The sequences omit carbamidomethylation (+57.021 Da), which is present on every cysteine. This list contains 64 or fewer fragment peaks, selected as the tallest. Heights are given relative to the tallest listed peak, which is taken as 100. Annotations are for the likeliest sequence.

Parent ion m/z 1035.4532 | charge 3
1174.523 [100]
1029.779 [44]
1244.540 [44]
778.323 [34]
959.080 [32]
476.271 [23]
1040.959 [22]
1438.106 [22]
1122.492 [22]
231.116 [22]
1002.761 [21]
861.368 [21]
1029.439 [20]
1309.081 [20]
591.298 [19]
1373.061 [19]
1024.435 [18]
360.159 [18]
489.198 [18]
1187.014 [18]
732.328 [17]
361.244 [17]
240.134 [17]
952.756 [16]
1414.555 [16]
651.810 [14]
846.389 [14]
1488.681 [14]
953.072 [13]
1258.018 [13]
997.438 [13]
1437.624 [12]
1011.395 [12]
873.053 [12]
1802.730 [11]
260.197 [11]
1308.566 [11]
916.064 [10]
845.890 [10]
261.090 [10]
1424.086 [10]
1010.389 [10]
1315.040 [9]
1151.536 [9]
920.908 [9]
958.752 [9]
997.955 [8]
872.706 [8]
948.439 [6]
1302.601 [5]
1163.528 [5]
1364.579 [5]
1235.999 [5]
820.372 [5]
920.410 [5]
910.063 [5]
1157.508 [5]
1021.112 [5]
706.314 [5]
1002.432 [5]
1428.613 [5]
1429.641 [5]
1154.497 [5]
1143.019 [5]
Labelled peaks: y(2) +IK 260.20, y(3) +T 361.24, y(4) +D 476.27, y(5) +D 591.30, y(6) +D 706.31, y(7) +N 820.37, y(8) +Q 948.44, y(10) +PE 1174.52, y(11) +K 1302.60, y(11)^2+ 651.81, y(13) +GE 1488.68, y(15)^2+ +TT 845.89, y(18)^2+ +SSE 997.44, y(19)^2+ +S 1040.96, y(20)^2+ +Y 1122.49, y(21)^2+ +E 1187.01, y(22)^2+ +D 1244.54, y(23)^2+ +K 1308.57, y(25)^2+ +EE 1437.62, y(25)^3+ 958.75, y(26)^3+ +M 1002.43, b(2) +VM 231.12, b(3) +E 360.16, b(4) +E 489.20, b(6) +KD 732.33, b(7) +E 861.37, b(8) +Y 1024.44, b(12) 1414.56, b(16) 1802.73, b(23)^2+ 1315.04, y(10)-NH3 1157.51, y(22)-NH3^2+ 1236.00, y(24)-NH3^2+ 1364.58, y(25)-H2O^2+ 1428.61, precursor-H2O^3+ 1029.44, precursor-NH3^3+ 1029.78, int ME 261.09, y(15)^2+ iso1 846.39
Proposed peptides:
#1 VMEEKDEYSSSETTGEKPEQNDDDTIK: very strong
Precursor mass error: +2.5 ppm | Matched intensity: 66% | Backbone bonds with an ion: 20 of 26 | Species: Homo sapiens | Stretches of unproven order: S10-E12, G15-E16, P18-E19, I26-K27

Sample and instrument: Sample origin: Homo sapiens. Conditions of this sample: material: peripheral blood mononuclear cell nuclear extract; treatment: none (nuclear proteome); extract: nuclear extract, FASP digest; method: label-free, SAX fractionation; fraction: SAX pH 3. The proteins were cleaved with trypsin. Fragmentation was carried out by HCD.